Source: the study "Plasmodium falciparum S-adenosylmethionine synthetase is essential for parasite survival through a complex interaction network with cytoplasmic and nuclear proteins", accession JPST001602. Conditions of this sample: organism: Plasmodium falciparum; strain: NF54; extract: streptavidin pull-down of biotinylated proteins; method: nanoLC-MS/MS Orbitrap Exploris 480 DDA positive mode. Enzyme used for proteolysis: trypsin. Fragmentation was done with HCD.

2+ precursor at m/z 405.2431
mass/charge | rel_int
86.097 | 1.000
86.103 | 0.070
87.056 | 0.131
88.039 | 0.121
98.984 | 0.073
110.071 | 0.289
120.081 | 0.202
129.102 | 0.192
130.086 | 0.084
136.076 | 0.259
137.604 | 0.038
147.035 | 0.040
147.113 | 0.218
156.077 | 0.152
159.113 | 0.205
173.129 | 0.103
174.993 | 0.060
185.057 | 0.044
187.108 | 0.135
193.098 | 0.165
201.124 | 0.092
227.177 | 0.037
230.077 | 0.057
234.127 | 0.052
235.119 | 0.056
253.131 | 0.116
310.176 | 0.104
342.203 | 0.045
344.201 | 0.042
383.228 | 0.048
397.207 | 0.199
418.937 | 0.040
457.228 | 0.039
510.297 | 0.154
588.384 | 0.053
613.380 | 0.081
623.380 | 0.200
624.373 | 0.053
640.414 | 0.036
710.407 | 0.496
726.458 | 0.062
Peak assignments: imm L/I (86.097), y1-H2O (129.102), y1-NH3 (130.086), imm Y (136.076), y1 (147.113), a2 (159.113), internal-SL-CO (173.129), b2 (187.108), internal-SL (201.124), internal-LL (227.177), y2 (310.176), y3 (397.207), y4 (510.297), y5 (623.380), y6 (710.407)
Leading candidate: VSLLSYK
Estimated probability: 99%
PTMs: none | Monoisotopic mass: 808.4695 Da | Error: +2.7 ppm | Explained intensity: 62% | Backbone bonds with an ion: 6 of 6 | Order not fixed by the main ion series: none